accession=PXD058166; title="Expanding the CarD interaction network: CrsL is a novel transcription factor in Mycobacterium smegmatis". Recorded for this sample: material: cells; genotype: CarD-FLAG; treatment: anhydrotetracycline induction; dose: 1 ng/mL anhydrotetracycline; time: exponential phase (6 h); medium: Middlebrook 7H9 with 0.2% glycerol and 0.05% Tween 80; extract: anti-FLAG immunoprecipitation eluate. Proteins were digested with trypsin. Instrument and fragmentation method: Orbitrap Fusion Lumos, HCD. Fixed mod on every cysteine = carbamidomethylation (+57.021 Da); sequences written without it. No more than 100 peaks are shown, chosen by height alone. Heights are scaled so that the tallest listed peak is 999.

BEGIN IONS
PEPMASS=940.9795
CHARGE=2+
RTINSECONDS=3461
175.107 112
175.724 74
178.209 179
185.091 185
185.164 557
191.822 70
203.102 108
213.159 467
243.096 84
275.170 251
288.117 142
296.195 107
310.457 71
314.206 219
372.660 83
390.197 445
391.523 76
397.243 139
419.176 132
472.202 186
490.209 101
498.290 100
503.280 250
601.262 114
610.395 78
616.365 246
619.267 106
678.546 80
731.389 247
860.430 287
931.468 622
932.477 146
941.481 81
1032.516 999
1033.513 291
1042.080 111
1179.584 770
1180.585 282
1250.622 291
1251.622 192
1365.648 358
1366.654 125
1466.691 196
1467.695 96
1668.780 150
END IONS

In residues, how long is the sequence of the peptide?
18 residues in total.

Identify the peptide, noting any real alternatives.
LVTTTDAFTAEDLLDGAK
Reliability: secure

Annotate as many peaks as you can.
1032.52 is y10, 1179.58 is y11, 931.47 is y9, 185.16 is a2, 213.16 is b2, 390.20 is y4, 1365.65 is y13, 1033.51 is y10 isotope, 1250.62 is y12, 860.43 is y8, 1180.59 is y11 isotope, 275.17 is y3, 503.28 is y5, 731.39 is y7, 616.37 is y6, 314.21 is b3, 1466.69 is y14, 1251.62 is y12 isotope, 185.09 is internal TT-H2O, 1668.78 is y16, 932.48 is y9 isotope, 288.12 is internal TDA, 397.24 is b4-H2O, 419.18 is internal TTTD, 1366.65 is y13 isotope, 175.11 is internal TT-CO, 203.10 is internal TT, 296.20 is b3-H2O, 498.29 is b5-H2O, 1467.70 is y14 isotope

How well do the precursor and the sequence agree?
A theoretical m/z of 940.9780 puts the error at +1.6 ppm.